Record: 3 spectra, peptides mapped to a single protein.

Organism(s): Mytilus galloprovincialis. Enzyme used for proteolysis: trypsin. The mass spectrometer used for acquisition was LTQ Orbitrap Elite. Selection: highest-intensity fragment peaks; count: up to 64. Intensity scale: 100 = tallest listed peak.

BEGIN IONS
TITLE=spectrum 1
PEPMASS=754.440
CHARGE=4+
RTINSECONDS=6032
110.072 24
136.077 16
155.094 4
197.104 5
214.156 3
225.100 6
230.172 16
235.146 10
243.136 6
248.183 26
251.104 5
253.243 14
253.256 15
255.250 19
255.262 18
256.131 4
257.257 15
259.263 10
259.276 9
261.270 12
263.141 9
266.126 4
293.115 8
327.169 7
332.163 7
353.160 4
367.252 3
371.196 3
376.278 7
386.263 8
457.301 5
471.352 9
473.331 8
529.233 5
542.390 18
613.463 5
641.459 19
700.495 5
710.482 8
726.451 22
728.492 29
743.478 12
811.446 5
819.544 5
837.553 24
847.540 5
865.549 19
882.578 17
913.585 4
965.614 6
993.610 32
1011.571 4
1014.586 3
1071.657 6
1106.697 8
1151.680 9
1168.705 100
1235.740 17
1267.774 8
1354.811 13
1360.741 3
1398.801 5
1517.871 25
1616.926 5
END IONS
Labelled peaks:
1168.71: y9
993.61: b7
728.49: b5
1517.87: y12
837.55: a6
110.07: H immonium
726.45: y4-NH3
641.46: b4
865.55: b6
542.39: b3
1235.74: b9
230.17: tag ion
136.08: Y immonium
1354.81: y11
743.48: y4
235.15: internal YV-CO
263.14: internal YV
471.35: b2
1151.68: y9-NH3
1106.70: b8
710.48: b5-H2O
293.12: internal EY
1267.77: y10
376.28: y1
327.17: internal PSAA
243.14: internal LE
225.10: internal SH
1071.66: y8
965.61: a7
613.46: a4
1398.80: b10
251.10: internal YS
847.54: b6-H2O
700.50: a5
457.30: y6^2
197.10: internal SH-CO
353.16: internal SHQ
913.59: y6
256.13: internal PSA
1011.57: y16^2
266.13: internal HQ
371.20: internal QLE
Proposed sequence: IK[+229.1629]AVSHQLEYVYSVPSAAVPNRK[+229.1629] (very strong)

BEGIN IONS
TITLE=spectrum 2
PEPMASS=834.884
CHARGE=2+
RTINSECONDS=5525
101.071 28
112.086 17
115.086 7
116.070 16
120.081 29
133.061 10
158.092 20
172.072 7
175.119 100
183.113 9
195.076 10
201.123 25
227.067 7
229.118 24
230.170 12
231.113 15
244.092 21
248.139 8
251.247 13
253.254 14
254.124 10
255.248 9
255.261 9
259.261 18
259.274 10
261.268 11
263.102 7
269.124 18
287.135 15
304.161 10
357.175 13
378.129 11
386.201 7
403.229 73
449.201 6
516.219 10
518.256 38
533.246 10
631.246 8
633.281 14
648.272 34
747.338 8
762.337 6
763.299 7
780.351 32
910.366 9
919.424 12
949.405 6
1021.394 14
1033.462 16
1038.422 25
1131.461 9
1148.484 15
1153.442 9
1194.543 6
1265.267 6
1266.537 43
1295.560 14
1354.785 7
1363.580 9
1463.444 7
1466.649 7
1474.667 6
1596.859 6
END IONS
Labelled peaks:
175.12: y1
403.23: y3
1266.54: b10
518.26: y4
780.35: y6
120.08: F immonium
101.07: Q immonium
201.12: a2
229.12: b2
244.09: internal DQ
158.09: y1-NH3
112.09: R-NH3 immonium
1033.46: y8-NH3
287.14: y2-NH3
1148.48: y9-NH3
633.28: y5
1295.56: y10-NH3
357.18: b3
919.42: y7-NH3
378.13: internal FDD
304.16: y2
533.25: internal FDNR
386.20: y3-NH3
263.10: internal FD
762.34: y6-H2O
Proposed sequence: LDQFDNRFDDVER (very strong)

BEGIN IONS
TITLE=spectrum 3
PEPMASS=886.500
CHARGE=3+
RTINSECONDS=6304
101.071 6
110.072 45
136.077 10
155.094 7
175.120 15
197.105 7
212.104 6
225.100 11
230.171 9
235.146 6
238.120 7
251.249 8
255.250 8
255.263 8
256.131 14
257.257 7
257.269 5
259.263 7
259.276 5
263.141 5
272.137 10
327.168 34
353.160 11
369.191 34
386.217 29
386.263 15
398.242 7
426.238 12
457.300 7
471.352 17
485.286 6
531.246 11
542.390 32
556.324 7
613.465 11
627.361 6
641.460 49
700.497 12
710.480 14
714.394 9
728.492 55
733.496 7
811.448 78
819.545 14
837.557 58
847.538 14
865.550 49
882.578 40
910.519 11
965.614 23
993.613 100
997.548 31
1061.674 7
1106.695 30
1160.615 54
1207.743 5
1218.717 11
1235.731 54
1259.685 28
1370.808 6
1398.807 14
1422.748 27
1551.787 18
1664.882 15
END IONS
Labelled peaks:
993.61: b7
811.45: y8
837.56: a6
728.49: b5
1235.73: b9
1160.62: y11
865.55: b6
641.46: b4
110.07: H immonium
369.19: y3-NH3
327.17: internal PSAA
542.39: b3
997.55: y10
1106.70: b8
386.22: y3
1259.69: y12
1422.75: y13
965.61: a7
1551.79: y14
471.35: b2
1664.88: y15
175.12: y1
847.54: b6-H2O
256.13: internal PSA
710.48: b5-H2O
1398.81: b10
426.24: internal PSAAV
700.50: a5
225.10: internal SH
353.16: internal SHQ
910.52: y9
1218.72: b9-NH3
613.47: a4
272.14: y2-NH3
136.08: Y immonium
714.39: y7
230.17: tag ion
197.11: internal SH-CO
238.12: internal PSA-H2O
556.32: y5
485.29: y4
627.36: y6
101.07: Q immonium
212.10: internal PN
1370.81: a10
235.15: internal YV-CO
263.14: internal YV
1207.74: a9
Proposed sequence: IK[+229.1629]AVSHQLEYVYSVPSAAVPNR (very strong)

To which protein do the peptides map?
Uncharacterized protein (MGAL_10B060635, A0A8B6GB76).

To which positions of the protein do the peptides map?
LDQFDNRFDDVER (106-118), IKAVSHQLEYVYSVPSAAVPNR (136-157), IKAVSHQLEYVYSVPSAAVPNRK (136-158).

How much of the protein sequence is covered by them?
8% (36 of 428 residues).